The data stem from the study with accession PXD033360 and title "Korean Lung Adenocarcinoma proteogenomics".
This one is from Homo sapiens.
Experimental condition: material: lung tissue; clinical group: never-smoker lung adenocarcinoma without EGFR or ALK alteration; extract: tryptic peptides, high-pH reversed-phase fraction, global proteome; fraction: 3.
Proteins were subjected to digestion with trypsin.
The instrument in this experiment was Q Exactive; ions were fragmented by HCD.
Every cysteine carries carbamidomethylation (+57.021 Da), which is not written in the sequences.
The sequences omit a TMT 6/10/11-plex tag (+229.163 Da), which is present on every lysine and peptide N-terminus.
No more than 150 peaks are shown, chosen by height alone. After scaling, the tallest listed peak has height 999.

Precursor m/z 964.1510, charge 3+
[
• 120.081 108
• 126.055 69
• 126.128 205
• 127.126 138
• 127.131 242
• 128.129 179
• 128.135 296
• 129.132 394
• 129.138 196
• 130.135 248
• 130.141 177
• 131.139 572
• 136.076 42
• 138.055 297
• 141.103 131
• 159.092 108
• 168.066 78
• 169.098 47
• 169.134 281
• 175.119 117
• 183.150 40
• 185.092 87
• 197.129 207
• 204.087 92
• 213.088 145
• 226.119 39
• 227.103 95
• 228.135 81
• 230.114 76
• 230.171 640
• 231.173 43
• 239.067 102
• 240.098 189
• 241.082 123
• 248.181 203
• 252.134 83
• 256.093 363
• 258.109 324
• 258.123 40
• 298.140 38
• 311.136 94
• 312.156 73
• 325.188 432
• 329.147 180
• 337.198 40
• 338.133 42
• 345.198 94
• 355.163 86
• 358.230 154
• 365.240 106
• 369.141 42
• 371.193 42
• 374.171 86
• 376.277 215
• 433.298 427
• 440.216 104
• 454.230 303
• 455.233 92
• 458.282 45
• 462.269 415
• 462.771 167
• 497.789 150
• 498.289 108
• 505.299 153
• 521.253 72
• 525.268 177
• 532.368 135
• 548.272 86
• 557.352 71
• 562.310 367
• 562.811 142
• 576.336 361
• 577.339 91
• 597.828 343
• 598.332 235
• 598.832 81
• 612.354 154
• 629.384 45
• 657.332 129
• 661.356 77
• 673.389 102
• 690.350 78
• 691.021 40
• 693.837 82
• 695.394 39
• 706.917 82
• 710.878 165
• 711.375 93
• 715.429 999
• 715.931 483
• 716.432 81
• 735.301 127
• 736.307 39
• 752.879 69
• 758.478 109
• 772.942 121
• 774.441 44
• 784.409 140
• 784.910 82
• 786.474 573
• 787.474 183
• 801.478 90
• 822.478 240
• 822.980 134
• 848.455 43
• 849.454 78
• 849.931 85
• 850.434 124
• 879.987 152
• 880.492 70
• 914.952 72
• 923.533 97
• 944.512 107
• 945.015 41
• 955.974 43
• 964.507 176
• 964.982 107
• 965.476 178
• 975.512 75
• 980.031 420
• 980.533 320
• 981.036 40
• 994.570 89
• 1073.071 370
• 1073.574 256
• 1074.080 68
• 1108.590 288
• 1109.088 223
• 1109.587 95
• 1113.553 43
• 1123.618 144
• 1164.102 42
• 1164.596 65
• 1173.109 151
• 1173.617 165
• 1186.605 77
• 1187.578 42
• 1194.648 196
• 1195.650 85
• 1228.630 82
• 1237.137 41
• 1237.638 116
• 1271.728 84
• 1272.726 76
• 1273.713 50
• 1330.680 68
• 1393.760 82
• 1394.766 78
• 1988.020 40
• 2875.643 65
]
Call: QFAPIHAEAPEFMEM(+15.99)SVEQEILV
Confidence: 0.85
Other contenders: QFAPIHAEAPEFM(+15.99)EMSVEQEILV 0.05
Positional isomers that this scan does not fully resolve.
Modifications: oxidation on M15 | Chemical formula: C127[13C]4H201N28[15N]O40S2 | Theoretical neutral mass: 2889.4132 Da | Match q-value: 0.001 | Source protein: ATP synthase F(1) complex subunit beta, mitochondrial (ATP5F1B, P06576) | Residues: 162-184 | Protein's organism: Homo sapiens | Measured neutral mass: 2889.431 Da | Residues the ladder does not order: P10-E11, E14-V23
What each peak is for the leading candidate: F immonium (120.081) | tag reporter (126.128) | tag reporter (127.126) | tag reporter (127.131) | tag reporter (128.129) | tag reporter (128.135) | tag reporter (129.132) | tag reporter (129.138) | tag reporter (130.135) | tag reporter (130.141) | tag reporter (131.139) | cleaved tag (230.171) | cleaved tag isotope (231.173) | int EAP (298.140) | b1 (358.230) | int QEI (371.193) | int PEF (374.171) | b6^2 (462.269) | b6^2 isotope (462.771) | b7^2 (497.789) | b7^2 isotope (498.289) | b2 (505.299) | b8^2 (562.310) | b8^2 isotope (562.811) | b3 (576.336) | b3 isotope (577.339) | b9^2 (597.828) | b9^2 isotope (598.332) | b9^2 2nd isotope (598.832) | b4 (673.389) | b11^2 (710.878) | b11^2 isotope (711.375) | a5 (758.478) | b12^2 (784.409) | b12^2 isotope (784.910) | b5 (786.474) | b5 isotope (787.474) | b13^2 (849.931) | b13^2 isotope (850.434) | b6 (923.533) | b7 (994.570) | b8 (1123.618) | b9 (1194.648) | b9 isotope (1195.650)